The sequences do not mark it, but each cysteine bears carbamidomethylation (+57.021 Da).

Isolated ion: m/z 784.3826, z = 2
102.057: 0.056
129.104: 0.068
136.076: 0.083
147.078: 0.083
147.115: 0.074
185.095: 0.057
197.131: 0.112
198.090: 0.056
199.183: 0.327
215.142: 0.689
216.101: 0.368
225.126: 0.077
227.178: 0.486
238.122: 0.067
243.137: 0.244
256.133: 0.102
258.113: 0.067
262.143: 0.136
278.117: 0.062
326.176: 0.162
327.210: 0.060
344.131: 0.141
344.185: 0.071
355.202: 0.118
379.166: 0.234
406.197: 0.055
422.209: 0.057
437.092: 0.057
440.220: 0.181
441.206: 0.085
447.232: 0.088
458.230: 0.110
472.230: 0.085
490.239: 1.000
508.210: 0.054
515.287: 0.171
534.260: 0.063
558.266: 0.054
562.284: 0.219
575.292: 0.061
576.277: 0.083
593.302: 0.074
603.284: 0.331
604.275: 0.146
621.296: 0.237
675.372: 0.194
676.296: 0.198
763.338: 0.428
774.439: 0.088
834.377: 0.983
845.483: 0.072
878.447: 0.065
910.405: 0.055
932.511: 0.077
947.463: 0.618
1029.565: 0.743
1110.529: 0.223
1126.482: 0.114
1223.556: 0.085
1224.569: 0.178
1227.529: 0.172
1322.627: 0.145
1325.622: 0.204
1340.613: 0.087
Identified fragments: 147.115 (y1 +K), 262.143 (y2 +D), 490.239 (y4 +PM), 763.338 (y7 +SGE), 834.377 (y8 +A), 947.463 (y9 +I), 1110.529 (y10 +Y), 1224.569 (y11 +N), 1325.622 (y12 +T), 243.137 (b2 +EI), 344.185 (b3 +T), 458.230 (b4 +N), 621.296 (b5 +Y), 129.104 (y1-18), 472.230 (y4-18), 604.275 (y11-17^2+), 225.126 (b2-18), 326.176 (b3-18), 440.220 (b4-18), 441.206 (b4-17), 603.284 (b5-18), 102.057 (a1), 215.142 (a2), 593.302 (a5), 198.090 (internal TN-18), 216.101 (internal TN), 278.117 (internal NY), 344.131 (internal PMD), 379.166 (internal TNY), 136.076 (immonium Y)
Proposed peptides:
  EITNYIASGEPMDK | almost certain
Mods: none
Formula: C67H106N16O25S
Monoisotopic mass: 1566.7236 Da
Precursor error: +17.3 ppm
Explained intensity: 62%
Cleavages seen: 9 of 13
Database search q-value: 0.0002
Protein: dTTP/UTP pyrophosphatase (RAK27_06435, A0AAW9JXD6)
Residues: 131-144
Organism: Carnobacterium maltaromaticum
Residues the ladder does not order: E1-I2, S8-E10, P11-M12
Likely also present: ILITSEDNFGNESK, 2+, precursor 783.90. Ions: 227.178 (b2), 534.260 (y5), 910.405 (y8), 1126.482 (y10), 1227.529 (y11), 1340.613 (y12)

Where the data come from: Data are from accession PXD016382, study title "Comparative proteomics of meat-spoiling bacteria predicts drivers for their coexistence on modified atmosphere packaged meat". Experimental condition: material: bacterial cells; medium: meat simulation medium; time: exponential growth phase. The protease here was trypsin. Fragmentation was carried out by HCD, with Q Exactive HF-X as the instrument.